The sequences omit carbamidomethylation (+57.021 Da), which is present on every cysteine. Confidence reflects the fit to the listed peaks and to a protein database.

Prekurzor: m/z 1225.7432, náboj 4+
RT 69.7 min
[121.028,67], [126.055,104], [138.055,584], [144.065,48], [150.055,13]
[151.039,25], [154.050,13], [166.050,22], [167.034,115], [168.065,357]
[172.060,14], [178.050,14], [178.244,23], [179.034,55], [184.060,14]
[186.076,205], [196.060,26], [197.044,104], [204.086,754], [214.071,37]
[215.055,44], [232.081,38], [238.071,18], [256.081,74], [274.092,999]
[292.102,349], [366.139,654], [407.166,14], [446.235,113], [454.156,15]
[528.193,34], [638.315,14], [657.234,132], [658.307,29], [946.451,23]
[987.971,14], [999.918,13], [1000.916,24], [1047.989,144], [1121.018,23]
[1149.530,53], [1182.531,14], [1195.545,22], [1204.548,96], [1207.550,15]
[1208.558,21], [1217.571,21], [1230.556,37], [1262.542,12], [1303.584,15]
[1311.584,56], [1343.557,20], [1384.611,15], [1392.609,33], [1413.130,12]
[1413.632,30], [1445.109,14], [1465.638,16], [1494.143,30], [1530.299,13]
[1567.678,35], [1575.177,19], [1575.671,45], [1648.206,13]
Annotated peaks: nothing assigned
Matches: no confident match
Measured neutral mass: 4898.944 Da

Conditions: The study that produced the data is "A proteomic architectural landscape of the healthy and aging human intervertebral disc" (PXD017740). Organism of origin: Homo sapiens. Experimental condition: material: intervertebral disc; extract: 4M guanidine hydrochloride extract, tryptic peptides; fraction: high pH reversed-phase fraction 2. Peptides were produced with trypsin as the protease. The instrument in this experiment was Orbitrap Fusion Lumos; ions were fragmented by HCD.